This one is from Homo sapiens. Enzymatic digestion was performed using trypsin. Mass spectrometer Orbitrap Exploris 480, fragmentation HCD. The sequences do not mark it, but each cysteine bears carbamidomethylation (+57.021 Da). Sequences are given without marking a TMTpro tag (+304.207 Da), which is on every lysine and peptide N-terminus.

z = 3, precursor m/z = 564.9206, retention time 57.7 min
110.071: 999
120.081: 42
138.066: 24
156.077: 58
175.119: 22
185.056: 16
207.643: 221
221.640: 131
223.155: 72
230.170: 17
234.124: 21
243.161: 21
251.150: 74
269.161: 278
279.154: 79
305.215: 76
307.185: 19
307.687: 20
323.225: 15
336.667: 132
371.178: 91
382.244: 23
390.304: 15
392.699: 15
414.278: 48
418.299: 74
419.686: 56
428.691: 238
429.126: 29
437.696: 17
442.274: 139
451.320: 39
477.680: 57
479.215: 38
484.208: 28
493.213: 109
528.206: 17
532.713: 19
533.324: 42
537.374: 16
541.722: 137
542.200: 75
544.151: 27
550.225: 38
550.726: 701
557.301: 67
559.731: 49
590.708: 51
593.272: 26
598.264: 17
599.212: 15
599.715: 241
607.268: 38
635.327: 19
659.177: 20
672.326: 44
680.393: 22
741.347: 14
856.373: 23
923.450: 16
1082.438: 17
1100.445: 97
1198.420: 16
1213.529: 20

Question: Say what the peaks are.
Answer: {"H immonium": 110.071, "b1++": 221.640, "y2-H2O": 251.150, "y2": 269.161, "b2++": 279.154, "intact tag": 305.215, "b3++": 336.667, "b4-H3PO4++": 371.178, "y3": 382.244, "a1": 414.278, "b5-H3PO4++": 428.691, "b1": 442.274, "b5++": 477.680, "b6-H3PO4++": 493.213, "b6++": 542.200, "b7-H3PO4++": 550.726, "b2": 557.301, "b7-H2O++": 590.708, "b7++": 599.715, "b8-H3PO4++": 607.268, "b3": 672.326, "b4-H3PO4": 741.347, "b5-H3PO4": 856.373, "y8-H3PO4": 923.450, "b7-H3PO4": 1100.445, "b7": 1198.420, "b8-H3PO4": 1213.529}

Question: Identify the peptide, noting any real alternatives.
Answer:
  HDDS(+79.97)DEDLLHI	0.99

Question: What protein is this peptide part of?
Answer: Cation-independent mannose-6-phosphate receptor (IGF2R, P11717), residues 2481 to 2491.

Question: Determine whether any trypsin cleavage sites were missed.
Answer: No missed sites.

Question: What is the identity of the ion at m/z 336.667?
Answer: The peak at m/z 336.667 is b3++: the first 3 residues (HDD), charge 2+.